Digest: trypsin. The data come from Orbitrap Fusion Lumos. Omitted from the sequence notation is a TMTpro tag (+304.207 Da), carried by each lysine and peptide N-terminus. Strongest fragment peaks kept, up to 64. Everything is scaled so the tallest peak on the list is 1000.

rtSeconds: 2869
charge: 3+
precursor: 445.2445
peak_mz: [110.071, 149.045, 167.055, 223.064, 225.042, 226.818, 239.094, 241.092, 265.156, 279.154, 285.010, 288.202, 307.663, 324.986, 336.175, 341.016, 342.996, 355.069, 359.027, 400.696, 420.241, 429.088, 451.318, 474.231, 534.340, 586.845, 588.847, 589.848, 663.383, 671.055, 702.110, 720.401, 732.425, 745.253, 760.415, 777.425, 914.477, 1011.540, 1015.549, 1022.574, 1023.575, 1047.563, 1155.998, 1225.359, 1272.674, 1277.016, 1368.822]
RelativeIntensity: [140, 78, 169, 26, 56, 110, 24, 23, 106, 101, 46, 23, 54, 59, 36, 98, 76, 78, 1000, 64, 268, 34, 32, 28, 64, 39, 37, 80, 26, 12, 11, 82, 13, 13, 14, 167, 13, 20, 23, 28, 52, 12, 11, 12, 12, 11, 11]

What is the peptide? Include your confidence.
N(deam)HGGEFVLR
Est. probability: 0.99

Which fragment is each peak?
420.241 is b(1); 777.425 is y(7); 110.071 is imm H; 279.154 is b(2)++; 720.401 is y(6); 534.340 is y(4); 400.696 is b(5)++; 307.663 is b(3)++; 336.175 is b(4)++; 474.231 is b(6)++; 663.383 is y(5); 288.202 is y(2); 914.477 is y(8)

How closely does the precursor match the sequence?
The theoretical m/z is 445.2443, which gives an error of +0.4 ppm.

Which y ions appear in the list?
y2, y4, y5, y6, y7 and y8.